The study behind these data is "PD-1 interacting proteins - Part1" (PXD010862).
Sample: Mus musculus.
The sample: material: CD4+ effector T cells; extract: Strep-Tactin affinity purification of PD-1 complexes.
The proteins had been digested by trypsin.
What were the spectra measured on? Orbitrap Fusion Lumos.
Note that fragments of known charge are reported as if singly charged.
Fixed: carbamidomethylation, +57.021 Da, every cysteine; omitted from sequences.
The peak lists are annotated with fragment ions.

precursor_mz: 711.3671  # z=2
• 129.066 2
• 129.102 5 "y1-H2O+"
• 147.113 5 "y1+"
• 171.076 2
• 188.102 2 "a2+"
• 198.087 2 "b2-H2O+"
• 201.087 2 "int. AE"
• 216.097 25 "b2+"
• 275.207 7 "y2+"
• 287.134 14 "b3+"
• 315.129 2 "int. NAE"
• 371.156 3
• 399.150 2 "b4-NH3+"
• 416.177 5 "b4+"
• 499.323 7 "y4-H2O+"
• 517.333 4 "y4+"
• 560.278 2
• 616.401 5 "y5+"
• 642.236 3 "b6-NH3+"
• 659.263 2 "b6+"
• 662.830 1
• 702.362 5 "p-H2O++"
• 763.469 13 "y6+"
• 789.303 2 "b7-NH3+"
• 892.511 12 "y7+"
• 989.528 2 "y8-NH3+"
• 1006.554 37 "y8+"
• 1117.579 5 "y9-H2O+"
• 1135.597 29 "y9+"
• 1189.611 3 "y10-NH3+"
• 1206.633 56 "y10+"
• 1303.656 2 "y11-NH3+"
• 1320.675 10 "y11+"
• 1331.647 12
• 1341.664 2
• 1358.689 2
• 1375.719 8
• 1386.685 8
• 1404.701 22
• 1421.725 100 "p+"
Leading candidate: TNAENEFVT[Formyl]IKK
Est. probability: 85%
Alternatives: none close
Elemental formula: C62H100N16O22; Neutral mass: 1420.720 Da; Residues the ladder does not order: T9-I10